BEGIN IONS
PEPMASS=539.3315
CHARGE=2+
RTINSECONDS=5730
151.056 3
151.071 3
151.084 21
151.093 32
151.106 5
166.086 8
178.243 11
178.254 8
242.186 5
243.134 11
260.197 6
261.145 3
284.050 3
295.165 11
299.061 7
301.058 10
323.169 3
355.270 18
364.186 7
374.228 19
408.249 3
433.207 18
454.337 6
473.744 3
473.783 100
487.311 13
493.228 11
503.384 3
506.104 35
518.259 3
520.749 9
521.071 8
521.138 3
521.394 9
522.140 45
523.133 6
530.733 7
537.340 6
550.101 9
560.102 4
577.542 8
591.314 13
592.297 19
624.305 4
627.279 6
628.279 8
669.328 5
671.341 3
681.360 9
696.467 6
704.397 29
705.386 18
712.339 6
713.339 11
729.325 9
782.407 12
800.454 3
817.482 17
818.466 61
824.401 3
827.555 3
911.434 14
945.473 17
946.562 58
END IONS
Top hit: SYLEVLLKL
Certainty: 0.99
PTMs: none
Elemental formula: C52H88N10O14
Calculated mass: 1076.6481 Da
Error: +0.3 ppm
Intensity explained: 38%
Backbone bonds with an ion: 7 of 8
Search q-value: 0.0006
Fragment annotation: 242.186 y2-H2O | 260.197 y2 | 355.270 y3-H2O | 364.186 b3 | 454.337 VLLK internal | 473.783 b8(2+) | 493.228 b4 | 592.297 b5 | 696.467 y6-H2O | 705.386 b6 | 800.454 b7-H2O | 818.466 b7 | 827.555 y7 | 946.562 b8
Looks chimeric with: IYGSTFLYL [z=2] - 295.165 y2 | 408.249 y3 | 669.328 b6 | 782.407 b7 | 945.473 b8

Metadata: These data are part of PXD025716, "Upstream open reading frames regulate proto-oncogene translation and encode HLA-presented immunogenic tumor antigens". The biological material was derived from Homo sapiens. Conditions of this sample: material: CD34-enriched hematopoietic progenitor cells from mobilized blood; clinical group: benign (no hematological malignancy); extract: HLA class I peptides (W6/32 immunoaffinity); method: nano-LC-MS/MS, Orbitrap Fusion Lumos, CID, positive. No protease digestion was performed before the peptides were measured. The peptide ions were fragmented by CID.